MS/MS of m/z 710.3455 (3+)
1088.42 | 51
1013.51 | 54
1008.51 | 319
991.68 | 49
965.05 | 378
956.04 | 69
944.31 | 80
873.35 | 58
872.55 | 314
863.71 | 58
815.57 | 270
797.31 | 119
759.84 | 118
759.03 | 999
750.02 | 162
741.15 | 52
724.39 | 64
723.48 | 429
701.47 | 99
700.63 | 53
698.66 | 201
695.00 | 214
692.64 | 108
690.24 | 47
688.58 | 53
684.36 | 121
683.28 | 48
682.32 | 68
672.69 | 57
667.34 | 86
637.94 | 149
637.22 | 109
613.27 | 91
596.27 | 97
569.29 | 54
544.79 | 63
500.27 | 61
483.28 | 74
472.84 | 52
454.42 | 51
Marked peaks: 569.29 = y5; 682.32 = y6; 797.31 = y7; 944.31 = y8; 472.84 = y8++; 1088.42 = y10; 544.79 = y10++; 637.22 = y12++; 695.00 = y13++; 723.48 = y14++; 759.03 = y15++; 815.57 = y16++; 872.55 = y17++; 965.05 = y19++; 1008.51 = y20++; 500.27 = b5; 613.27 = b6; 684.36 = b7; 750.02 = y15-H2O++; 956.04 = y19-H2O++; 596.27 = b6-NH3
Candidates, best first:
#1 ISGQNLAGN(+0.98)GQGSFDLDAVHK, probability 80%
#2 ISGQNLAGNGQ(+0.98)GSFDLDAVHK, probability 15%
Neutral mass: 2128.015 Da

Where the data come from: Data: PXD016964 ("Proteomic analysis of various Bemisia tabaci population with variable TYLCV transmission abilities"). Sample organism: Bemisia tabaci. Conditions of this sample: material: whole adult insects; medium: cotton seedlings. Peptides were generated by digestion with trypsin. Run on LTQ Orbitrap Velos. Fragment tolerance: 0.5 m/z.